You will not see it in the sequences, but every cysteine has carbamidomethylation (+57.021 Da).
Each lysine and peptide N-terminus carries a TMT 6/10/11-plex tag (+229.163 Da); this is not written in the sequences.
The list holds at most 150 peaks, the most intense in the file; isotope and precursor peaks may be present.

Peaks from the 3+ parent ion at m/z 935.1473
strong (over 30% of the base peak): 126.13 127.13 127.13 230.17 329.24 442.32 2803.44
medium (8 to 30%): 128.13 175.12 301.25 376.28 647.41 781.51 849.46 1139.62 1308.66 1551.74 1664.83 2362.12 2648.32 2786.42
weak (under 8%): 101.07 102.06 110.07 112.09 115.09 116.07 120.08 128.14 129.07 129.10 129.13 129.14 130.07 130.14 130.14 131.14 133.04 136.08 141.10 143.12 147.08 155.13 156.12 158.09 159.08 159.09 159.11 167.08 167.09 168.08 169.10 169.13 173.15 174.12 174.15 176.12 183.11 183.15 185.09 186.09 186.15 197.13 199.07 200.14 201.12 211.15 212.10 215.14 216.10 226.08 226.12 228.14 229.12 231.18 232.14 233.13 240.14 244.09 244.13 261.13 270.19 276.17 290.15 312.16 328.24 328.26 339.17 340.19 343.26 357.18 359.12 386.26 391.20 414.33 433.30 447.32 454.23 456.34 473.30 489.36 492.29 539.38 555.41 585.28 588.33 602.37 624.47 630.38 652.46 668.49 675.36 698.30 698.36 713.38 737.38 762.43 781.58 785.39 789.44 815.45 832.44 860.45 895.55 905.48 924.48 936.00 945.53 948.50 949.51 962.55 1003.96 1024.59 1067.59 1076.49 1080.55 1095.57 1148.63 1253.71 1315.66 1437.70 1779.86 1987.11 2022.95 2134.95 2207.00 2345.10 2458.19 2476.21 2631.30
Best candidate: VLPLENEDINECWISDKDR, firm
Theoretical neutral mass: 2802.4264 Da
Bonds covered: 18 of 18
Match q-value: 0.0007
Protein match: NADH-quinone oxidoreductase (nuoG, Q0KCS4)
Protein positions: 244-262
Species: Cupriavidus necator
Neutral mass: 2802.420 Da
Residues the ladder does not order: none
What each peak is: 102.06 = Imm-E | 112.09 = Imm-R-17 | 126.13 = tag reporter | 127.13 = tag reporter | 127.13 = tag reporter | 128.13 = tag reporter | 128.14 = tag reporter | 129.13 = tag reporter | 129.14 = tag reporter | 130.14 = tag reporter | 130.14 = tag reporter | 131.14 = tag reporter | 133.04 = Imm-C(cam) | 158.09 = y1-17 | 159.09 = Imm-W | 175.12 = y1 | 176.12 = y1 iso1 | 183.11 = int. IS-18 | 183.15 = int. LP-28 | 200.14 = int. IN-28 | 201.12 = int. IS | 211.15 = int. LP | 216.10 = int. EN-28 | 226.08 = int. EN-18 | 228.14 = int. IN | 229.12 = int. DI | 230.17 = cleaved tag | 231.18 = cleaved tag iso1 | 244.09 = int. EN | 290.15 = y2 | 301.25 = a1 | 329.24 = b1 | 339.17 = int. LEN-18 | 340.19 = int. PLE | 357.18 = int. LEN | 359.12 = int. NED | 414.33 = a2 | 442.32 = b2 | 454.23 = int. PLEN | 473.30 = int. DK | 539.38 = b3 | 624.47 = a4 | 630.38 = y3-17 | 647.41 = y3 | 652.46 = b4 | 675.36 = int. SDKD | 698.30 = int. PLENED | 762.43 = y4 | 781.51 = b5 | 832.44 = y5-17 | 849.46 = y5 | 895.55 = b6 | 945.53 = y6-17 | 962.55 = y6 | 1024.59 = b7 | 1076.49 = y15^2+ | 1139.62 = b8 | 1148.63 = y7 | 1308.66 = y8 | 1437.70 = y9 | 1551.74 = y10 | 1664.83 = y11 | 1779.86 = y12 | 2022.95 = y14 | 2134.95 = y15-17 | 2345.10 = y17-17 | 2362.12 = y17 | 2458.19 = y18-17 | 2803.44 = precursor

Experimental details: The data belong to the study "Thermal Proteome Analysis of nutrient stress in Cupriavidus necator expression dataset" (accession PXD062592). Organism(s): Cupriavidus necator H16. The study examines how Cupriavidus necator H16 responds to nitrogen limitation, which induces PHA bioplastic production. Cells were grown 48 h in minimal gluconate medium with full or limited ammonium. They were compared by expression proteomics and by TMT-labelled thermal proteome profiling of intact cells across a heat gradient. The sample: strain: H16; material: cells. Enzyme: trypsin. Spectra from Q Exactive. Note that fragments of known charge are reported as if singly charged.